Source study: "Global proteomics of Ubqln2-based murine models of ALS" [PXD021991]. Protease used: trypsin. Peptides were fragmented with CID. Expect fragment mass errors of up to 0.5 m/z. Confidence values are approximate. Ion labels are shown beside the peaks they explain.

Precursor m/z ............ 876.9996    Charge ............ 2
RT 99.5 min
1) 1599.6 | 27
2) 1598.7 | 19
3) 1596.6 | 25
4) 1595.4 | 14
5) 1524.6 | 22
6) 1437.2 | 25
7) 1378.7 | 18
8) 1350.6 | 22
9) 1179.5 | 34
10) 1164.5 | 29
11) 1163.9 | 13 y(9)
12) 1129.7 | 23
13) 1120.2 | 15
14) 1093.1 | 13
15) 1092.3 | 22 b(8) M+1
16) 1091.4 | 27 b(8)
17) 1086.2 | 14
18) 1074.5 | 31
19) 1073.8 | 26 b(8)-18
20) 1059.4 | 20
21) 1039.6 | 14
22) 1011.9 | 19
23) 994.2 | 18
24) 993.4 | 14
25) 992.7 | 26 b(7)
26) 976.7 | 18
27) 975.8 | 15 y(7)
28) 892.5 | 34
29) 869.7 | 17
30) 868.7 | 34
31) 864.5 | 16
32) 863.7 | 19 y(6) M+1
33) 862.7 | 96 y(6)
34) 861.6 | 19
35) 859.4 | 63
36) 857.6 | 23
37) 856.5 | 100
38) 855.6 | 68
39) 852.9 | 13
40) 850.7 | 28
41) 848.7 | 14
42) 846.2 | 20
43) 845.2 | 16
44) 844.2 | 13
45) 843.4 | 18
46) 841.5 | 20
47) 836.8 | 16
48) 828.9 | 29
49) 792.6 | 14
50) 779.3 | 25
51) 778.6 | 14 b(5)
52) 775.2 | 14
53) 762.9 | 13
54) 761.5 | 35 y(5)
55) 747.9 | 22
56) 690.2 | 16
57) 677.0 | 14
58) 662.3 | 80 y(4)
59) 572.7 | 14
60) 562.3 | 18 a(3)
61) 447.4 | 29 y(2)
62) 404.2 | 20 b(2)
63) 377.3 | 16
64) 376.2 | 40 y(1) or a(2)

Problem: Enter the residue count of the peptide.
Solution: A total of 12 residues.

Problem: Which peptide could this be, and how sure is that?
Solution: {"(+229.16)-SSWSTLTVSQAK(+229.16)": "confident"}

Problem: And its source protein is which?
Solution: Disks large-associated protein 2 (DLGAP2, Q9P1A6, Homo sapiens), residues 368 to 379; it is shared, with other genes numbering 1.